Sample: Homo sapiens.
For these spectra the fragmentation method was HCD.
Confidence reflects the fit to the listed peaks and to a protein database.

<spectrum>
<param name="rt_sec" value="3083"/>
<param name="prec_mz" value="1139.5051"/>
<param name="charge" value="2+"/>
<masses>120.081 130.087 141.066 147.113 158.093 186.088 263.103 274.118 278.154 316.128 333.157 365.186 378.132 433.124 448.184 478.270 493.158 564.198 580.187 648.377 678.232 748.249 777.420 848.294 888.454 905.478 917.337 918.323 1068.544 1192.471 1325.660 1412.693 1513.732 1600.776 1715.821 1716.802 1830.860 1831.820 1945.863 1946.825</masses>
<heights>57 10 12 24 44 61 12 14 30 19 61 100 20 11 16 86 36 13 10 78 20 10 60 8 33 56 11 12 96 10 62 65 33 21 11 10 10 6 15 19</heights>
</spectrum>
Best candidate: NAFDDDSTSWAYQEGILSMK
Conf.: very strong, 99%
Modified residues: none; Calculated mass: 2276.9896 Da; Matched intensity: 90%; Measured neutral mass: 2276.996 Da; Order taken from the database: N1-A2, W10-A11, G15-I16
Annotated peaks: 147.11 (y1), 278.15 (y2), 365.19 (y3), 478.27 (y4), 648.38 (y6), 777.42 (y7), 905.48 (y8), 1068.54 (y9), 1325.66 (y11), 1412.69 (y12), 1513.73 (y13), 1600.78 (y14), 1945.86 (y17), 186.09 (b2), 333.16 (b3), 448.18 (b4), 678.23 (b6), 130.09 (y1-NH3), 888.45 (y8-NH3), 316.13 (b3-NH3), 748.25 (b7-NH3), 158.09 (a2), 263.10 (int. FD), 274.12 (int. SW), 378.13 (int. FDD), 433.12 (int. DDDS), 493.16 (int. FDDD), 120.08 (imm. F)